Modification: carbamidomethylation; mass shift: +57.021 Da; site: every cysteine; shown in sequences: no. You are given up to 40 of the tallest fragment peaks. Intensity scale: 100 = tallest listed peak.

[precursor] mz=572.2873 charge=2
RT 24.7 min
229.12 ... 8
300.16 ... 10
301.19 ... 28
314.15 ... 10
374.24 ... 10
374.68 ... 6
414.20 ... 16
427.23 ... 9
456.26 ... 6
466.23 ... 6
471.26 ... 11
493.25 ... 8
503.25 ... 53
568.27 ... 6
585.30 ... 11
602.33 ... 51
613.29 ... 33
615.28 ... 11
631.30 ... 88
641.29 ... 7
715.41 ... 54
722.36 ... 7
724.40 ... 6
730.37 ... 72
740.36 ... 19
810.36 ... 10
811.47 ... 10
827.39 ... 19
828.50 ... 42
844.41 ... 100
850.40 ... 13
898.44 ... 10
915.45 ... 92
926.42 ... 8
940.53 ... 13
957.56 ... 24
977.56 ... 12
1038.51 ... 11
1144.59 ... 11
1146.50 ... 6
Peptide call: DLANVQSDGPK [confident]
Precursor mass error: +2.9 ppm
Share of listed intensity explained: 53%
Cleavages seen: 6 of 10
Explained peaks: 844.41: y8; 915.45: y9; 631.30: y6; 730.37: y7; 503.25: y5; 301.19: y3; 827.39: y8-NH3; 414.20: b4; 300.16: b3; 229.12: b2

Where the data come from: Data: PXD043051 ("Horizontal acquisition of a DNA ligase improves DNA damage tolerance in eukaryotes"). Sampled organism(s): Adineta vaga. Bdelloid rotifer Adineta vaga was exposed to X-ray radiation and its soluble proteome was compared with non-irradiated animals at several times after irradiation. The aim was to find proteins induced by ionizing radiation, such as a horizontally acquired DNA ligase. Sample details: material: whole animal soluble protein extract. The sample was digested using trypsin. Data acquired on timsTOF Pro.